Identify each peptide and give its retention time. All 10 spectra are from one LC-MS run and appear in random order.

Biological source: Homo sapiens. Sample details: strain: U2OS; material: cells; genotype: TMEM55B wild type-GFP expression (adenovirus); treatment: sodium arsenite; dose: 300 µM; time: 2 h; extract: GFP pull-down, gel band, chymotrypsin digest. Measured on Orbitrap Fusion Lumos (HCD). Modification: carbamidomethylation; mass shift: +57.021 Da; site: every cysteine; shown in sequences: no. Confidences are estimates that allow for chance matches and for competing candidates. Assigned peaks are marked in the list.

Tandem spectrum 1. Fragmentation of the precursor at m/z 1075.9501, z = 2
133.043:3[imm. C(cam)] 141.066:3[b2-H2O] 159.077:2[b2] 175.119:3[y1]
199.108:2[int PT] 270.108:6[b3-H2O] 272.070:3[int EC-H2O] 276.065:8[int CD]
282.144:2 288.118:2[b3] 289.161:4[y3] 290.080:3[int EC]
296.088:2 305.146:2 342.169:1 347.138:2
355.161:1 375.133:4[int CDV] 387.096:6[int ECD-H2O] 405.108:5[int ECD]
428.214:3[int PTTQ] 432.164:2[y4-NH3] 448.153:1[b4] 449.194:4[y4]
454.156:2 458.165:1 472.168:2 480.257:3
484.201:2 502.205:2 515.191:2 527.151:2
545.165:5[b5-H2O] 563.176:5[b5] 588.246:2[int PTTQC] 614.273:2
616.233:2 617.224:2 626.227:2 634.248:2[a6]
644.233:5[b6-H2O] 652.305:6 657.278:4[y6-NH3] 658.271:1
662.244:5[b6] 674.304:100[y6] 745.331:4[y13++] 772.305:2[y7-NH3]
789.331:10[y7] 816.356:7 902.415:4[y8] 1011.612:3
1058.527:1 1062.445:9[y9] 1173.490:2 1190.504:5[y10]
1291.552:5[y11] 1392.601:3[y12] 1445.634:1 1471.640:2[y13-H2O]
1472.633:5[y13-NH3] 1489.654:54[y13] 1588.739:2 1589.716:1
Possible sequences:
1. GTECDVPTTQCIDPQCGGR (prob. 99%)
Retention time: 25.5 min

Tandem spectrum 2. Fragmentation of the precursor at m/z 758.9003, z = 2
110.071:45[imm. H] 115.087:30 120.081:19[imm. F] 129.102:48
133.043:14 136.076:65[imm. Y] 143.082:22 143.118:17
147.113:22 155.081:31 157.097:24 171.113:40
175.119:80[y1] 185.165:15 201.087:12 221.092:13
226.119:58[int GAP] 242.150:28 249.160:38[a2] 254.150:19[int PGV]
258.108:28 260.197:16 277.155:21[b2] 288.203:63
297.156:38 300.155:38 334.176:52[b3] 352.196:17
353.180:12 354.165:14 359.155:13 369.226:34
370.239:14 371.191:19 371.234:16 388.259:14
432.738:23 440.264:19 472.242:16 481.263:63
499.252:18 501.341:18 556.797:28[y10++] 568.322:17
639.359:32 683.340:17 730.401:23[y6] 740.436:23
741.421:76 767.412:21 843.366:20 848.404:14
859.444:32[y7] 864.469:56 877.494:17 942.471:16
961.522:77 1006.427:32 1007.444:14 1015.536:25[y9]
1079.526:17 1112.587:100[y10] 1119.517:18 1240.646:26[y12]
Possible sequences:
1. IYGAPGVEFTGLHR (prob. 99%)
Probably mixed in: AAAPQAWAGPMEEPPQAQAPPR/3 at m/z 757.70, with b2 143.082, y3 369.226, y4 440.264, y5 568.322, y6 639.359, y7 767.412, y8 864.469, y9 961.522
Retention time: 29.0 min

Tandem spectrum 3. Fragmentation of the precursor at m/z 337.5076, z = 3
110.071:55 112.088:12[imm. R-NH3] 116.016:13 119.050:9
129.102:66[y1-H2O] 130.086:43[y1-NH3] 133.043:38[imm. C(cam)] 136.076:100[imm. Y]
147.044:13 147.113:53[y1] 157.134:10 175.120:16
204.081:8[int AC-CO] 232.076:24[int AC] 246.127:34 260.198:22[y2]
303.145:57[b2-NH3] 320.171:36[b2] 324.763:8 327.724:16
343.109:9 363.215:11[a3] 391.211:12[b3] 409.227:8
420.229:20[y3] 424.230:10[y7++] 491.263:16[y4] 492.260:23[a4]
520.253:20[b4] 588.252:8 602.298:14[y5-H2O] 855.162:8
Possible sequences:
1. YRAEACIK (prob. 99%)
Retention time: 19.2 min

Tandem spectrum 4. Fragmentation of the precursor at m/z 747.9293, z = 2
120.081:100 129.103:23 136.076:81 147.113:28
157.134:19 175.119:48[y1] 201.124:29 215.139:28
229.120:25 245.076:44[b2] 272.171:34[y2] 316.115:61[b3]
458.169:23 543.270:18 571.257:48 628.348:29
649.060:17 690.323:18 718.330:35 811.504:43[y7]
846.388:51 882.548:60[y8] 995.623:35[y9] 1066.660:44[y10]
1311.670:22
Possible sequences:
1. DEALAIAALELLPR (prob. 99%)
Retention time: 42.1 min

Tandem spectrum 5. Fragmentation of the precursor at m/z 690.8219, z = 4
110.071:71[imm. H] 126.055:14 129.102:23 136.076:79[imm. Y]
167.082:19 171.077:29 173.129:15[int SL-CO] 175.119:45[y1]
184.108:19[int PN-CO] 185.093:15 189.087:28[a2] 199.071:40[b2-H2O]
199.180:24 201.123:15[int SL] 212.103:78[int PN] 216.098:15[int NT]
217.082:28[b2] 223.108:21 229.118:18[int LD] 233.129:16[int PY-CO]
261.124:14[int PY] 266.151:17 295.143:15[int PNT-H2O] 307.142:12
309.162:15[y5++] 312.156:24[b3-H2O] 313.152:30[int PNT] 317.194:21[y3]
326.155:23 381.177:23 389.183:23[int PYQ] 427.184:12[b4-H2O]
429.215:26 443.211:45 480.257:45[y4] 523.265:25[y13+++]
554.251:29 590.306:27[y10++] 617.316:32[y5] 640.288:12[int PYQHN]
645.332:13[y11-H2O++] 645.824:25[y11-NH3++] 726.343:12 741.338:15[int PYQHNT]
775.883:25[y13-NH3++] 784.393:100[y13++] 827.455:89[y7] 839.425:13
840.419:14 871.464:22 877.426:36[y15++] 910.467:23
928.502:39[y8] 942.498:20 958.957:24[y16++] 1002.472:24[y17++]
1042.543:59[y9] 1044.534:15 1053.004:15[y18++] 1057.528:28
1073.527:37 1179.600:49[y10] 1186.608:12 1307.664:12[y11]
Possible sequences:
1. ESLDPNTSYGEPYQHNTPLHYAAR (prob. 99%)
Probably mixed in: RHEMPPHIYAITDTAYR/3 at m/z 691.01, with b4 554.251, y6 726.343, y7 839.425, y8 910.467, y9 1073.527, y10 1186.608
Retention time: 26.1 min

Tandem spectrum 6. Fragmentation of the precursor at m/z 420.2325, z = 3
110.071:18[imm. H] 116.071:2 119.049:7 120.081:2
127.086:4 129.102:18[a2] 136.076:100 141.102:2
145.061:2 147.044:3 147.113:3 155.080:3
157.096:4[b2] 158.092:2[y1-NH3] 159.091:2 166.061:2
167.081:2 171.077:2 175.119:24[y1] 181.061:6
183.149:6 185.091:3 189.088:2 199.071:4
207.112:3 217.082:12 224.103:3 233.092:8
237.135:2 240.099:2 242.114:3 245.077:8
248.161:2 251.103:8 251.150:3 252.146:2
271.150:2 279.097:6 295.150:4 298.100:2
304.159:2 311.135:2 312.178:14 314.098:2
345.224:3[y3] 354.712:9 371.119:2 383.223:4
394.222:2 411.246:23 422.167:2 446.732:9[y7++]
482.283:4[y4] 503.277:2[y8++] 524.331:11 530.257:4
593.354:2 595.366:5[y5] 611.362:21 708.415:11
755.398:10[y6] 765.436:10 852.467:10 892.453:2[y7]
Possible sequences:
1. GVPLHCLHGLR (prob. 99%)
Retention time: 22.7 min

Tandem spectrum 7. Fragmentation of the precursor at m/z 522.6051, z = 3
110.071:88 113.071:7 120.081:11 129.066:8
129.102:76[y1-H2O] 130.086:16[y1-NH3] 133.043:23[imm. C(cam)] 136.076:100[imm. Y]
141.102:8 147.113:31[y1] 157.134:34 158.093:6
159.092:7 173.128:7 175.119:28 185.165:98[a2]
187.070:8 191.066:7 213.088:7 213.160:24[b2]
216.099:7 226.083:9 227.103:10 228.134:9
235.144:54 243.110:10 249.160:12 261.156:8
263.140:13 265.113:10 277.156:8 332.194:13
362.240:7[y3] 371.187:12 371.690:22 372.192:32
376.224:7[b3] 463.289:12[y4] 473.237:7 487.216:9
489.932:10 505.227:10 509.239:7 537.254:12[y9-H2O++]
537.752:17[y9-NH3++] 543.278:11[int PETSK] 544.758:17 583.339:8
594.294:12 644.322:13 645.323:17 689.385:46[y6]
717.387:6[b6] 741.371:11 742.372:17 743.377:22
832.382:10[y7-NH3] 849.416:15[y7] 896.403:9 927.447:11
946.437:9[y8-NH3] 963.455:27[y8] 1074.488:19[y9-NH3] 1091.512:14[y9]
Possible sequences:
1. VIYVQNCPETSKK (prob. 99%)
Retention time: 20.9 min

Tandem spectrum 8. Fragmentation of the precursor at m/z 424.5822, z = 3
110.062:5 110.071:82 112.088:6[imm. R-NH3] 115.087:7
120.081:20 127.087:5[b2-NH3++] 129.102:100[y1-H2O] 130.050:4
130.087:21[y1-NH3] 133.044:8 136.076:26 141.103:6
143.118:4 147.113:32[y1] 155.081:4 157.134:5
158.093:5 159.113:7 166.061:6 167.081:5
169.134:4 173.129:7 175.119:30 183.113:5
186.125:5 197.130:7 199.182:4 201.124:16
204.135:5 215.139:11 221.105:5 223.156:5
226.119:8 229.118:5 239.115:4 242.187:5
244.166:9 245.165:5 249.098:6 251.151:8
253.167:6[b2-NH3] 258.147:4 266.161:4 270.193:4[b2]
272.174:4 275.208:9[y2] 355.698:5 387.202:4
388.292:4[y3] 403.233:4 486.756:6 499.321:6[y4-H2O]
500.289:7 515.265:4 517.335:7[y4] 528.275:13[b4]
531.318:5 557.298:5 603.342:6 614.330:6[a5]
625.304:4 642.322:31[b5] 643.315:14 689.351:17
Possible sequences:
1. LREENLELKK (prob. 99%)
Retention time: 20.6 min

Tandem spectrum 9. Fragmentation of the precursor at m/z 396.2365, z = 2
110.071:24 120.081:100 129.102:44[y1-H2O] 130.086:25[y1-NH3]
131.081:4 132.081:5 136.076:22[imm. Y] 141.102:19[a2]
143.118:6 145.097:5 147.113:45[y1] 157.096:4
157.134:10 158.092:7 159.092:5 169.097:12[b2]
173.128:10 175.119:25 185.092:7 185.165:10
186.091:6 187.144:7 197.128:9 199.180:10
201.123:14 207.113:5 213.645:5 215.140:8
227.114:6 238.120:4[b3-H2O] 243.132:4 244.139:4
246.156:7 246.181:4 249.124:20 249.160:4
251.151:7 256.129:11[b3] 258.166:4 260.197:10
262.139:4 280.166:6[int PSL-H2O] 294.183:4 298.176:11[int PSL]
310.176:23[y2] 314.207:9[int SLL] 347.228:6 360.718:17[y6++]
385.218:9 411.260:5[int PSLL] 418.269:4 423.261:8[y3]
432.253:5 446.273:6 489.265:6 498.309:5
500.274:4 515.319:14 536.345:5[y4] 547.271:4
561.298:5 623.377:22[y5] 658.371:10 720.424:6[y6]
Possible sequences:
1. APSLLYK (prob. 99%)
Retention time: 24.7 min

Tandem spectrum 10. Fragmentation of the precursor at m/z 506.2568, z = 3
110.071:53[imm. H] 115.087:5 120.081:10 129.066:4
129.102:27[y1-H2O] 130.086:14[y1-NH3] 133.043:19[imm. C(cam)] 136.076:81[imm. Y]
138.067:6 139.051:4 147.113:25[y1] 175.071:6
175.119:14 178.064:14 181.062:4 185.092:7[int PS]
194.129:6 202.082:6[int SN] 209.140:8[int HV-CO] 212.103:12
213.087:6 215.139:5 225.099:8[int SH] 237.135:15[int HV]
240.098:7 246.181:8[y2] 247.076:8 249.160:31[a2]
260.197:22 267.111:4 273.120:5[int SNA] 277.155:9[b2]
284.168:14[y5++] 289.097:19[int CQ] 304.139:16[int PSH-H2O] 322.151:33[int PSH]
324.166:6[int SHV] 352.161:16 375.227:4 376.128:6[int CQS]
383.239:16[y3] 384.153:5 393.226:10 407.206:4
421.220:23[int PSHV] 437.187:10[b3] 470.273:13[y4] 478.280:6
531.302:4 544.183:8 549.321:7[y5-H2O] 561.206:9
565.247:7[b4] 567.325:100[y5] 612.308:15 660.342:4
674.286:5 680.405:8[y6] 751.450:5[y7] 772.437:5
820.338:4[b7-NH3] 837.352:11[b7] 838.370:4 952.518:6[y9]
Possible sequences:
1. YLCQSNALPSHVK (prob. 99%)
Retention time: 22.5 min